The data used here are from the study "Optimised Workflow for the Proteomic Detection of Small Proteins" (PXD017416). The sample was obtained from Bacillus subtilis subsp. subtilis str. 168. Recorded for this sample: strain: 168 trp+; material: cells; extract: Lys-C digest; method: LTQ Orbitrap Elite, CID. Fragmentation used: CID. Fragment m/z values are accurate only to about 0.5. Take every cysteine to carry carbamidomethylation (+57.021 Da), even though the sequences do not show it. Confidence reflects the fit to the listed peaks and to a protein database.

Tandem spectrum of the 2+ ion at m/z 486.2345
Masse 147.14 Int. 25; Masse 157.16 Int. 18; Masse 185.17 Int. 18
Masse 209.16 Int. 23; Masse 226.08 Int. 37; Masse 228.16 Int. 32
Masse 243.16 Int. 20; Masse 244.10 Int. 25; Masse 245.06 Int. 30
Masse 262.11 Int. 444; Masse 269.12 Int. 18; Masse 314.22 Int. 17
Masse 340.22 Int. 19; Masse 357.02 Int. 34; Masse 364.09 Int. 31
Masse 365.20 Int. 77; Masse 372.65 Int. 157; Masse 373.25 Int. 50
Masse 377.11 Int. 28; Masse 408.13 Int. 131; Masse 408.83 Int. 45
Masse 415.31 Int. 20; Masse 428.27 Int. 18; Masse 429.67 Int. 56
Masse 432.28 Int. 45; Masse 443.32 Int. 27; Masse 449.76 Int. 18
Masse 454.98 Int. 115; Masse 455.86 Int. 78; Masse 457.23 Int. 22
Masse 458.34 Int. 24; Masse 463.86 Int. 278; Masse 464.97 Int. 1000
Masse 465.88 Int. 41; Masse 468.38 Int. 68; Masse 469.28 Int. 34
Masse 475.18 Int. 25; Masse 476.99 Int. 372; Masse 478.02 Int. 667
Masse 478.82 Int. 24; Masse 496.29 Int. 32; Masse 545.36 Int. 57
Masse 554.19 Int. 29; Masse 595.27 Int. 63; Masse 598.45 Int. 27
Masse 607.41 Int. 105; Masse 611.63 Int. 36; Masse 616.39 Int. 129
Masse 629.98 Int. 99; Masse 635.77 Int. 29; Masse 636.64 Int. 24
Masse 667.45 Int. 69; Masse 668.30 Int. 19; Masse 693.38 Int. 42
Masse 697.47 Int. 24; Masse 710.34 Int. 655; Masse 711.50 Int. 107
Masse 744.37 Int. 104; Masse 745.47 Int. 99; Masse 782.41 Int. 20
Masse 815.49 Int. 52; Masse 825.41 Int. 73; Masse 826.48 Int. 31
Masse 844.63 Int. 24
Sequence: [+43.0058]-LAHMVDDK (confidence 85%); else other (confidence 15%)
PTMs: carbamylation on the N-terminus
Precursor mass error: +0.2 ppm
Explained intensity: 41%
Cleavages seen: 7 of 7
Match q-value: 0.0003
From protein: DNA-directed RNA polymerase subunit beta (rpoB, P37870)
Protein's organism: Bacillus subtilis
Observed mass: 970.454 Da
Order not shown by the fragments: none
What each peak is:
- 710.34: b6
- 262.11: y2
- 476.99: precursor-18^2+
- 372.65: y6^2+
- 408.13: y7^2+
- 711.50: b6 M+1
- 607.41: y5
- 744.37: y6
- 365.20: b3
- 825.41: b7
- 595.27: b5
- 228.16: b2
- 496.29: b4
- 826.48: b7 M+1
- 377.11: y3
- 147.14: y1
- 244.10: y2-18
- 458.34: y4-18
- 157.16: b1